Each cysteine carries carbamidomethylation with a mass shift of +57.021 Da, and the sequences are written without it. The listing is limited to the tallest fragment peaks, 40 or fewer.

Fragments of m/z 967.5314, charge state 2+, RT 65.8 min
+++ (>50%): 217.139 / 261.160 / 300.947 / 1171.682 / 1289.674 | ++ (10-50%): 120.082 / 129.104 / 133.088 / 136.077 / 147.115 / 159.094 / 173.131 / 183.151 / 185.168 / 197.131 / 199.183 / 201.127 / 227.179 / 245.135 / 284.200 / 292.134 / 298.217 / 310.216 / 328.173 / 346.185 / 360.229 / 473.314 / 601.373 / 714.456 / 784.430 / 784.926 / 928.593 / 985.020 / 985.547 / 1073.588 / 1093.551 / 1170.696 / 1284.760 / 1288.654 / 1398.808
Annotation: 147.115 [y1], 261.160 [y3], 360.229 [y4], 473.314 [y5], 601.373 [y6], 714.456 [y7], 928.593 [y9], 1171.682 [y11], 1284.760 [y12], 1398.808 [y13], 245.135 [b2], 129.104 [y1-H2O], 217.139 [a2], 136.077 [imm Y]
Leading candidate: MIYQNLNETIIQLVGGK
Confidence in the match: 90%
Modifications: none; Monoisotopic mass: 1933.0343 Da; Error: +7.2 ppm; Explained intensity: 38%; Observed mass: 1933.048 Da; Residues whose order the peaks leave open: M1-I2, Y3-Q4, N7-E8, T9-I10

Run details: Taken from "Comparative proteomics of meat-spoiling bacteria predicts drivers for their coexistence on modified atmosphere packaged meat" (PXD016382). Sample details: material: bacterial cells; medium: meat simulation medium; time: exponential growth phase. Peptides were generated by digestion with trypsin. The measurements used Q Exactive HF-X as the mass spectrometer and HCD for fragmentation.